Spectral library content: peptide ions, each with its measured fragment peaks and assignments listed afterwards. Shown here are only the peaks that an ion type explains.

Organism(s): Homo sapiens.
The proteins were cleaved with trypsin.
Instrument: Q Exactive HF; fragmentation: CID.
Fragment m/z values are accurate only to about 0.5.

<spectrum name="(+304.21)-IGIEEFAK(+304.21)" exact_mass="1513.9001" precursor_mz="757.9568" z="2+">
<mz_values>418.31 451.29 452.29 475.43 522.38 588.36 669.40 717.52 749.12 798.52 846.51 927.47 993.51 1064.59 1097.62 1098.55</mz_values>
<intensity_values>0.30 1.00 0.19 0.12 0.18 0.19 0.27 0.18 0.70 0.17 0.25 0.24 0.13 0.22 0.49 0.12</intensity_values>
<ion>"b1+" "y1+" "y1+ iso1" "b2+" "y2+" "b3+" "y3+" "b4+" "parent-H2O++" "y4+" "b5+" "y5+" "b6+" "b7+" "y7+" "y7+ iso1"</ion>
</spectrum>
Match probability: 99%

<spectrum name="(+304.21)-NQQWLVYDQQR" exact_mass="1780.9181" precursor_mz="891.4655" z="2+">
<mz_values>413.36 419.25 431.22 546.22 547.30 675.37 709.39 710.38 808.37 833.51 861.43 921.47 974.58 1073.59 1107.55 1235.54 1236.62 1237.64 1351.60</mz_values>
<intensity_values>0.11 0.17 1.00 0.16 0.21 0.45 0.56 0.30 0.27 0.12 0.44 0.21 0.39 0.46 0.26 0.10 0.34 0.32 0.27</intensity_values>
<ion>"y3-H2O+" "b1+" "y3+" "y4+" "b2+" "b3+" "y5+" "y5+ iso1" "y6+" "a4+" "b4+" "y7+" "b5+" "b6+" "y8+" "y9+" "b7+" "b7+ iso1" "b8+"</ion>
</spectrum>
Match probability: 99%